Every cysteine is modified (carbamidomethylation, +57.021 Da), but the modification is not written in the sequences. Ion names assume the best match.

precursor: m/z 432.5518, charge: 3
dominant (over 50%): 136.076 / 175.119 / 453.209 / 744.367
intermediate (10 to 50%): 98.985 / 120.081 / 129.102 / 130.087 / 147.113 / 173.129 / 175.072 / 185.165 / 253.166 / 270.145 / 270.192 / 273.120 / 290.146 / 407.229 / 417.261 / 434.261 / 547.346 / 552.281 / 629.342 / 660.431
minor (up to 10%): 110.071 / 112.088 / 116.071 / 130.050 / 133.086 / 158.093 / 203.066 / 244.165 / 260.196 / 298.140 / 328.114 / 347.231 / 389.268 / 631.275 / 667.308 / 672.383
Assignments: imm. R-NH3 112.088, imm. F 120.081, imm. Y 136.076, y1-NH3 158.093, y1 175.119, b2-NH3 253.166, b2 270.192, y2-NH3 273.120, y2 290.146, int(PDD) 328.114, a3 389.268, b3 417.261, y3 453.209, y4 552.281, b5 629.342, y5 667.308, b6 744.367
Candidate: IRFPDDVYDR [secure]
Modified residues: none
Mass error: +2.3 ppm
Intensity explained: 61%
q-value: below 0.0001

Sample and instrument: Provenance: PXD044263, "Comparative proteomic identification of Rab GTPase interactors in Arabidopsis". This sample is of Arabidopsis thaliana origin. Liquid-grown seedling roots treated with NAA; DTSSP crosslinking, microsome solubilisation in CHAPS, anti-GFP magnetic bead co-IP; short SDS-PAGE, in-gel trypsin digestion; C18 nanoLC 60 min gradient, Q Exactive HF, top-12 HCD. Recorded for this sample: strain: Col-0; material: roots; treatment: naphthyl acetic acid; dose: 5 µM; time: 3 days after treatment (17 days growth); medium: 0.3x Murashige and Skoog, 1% sucrose, liquid; extract: anti-GFP co-immunoprecipitation of crosslinked microsomes. Protease: trypsin.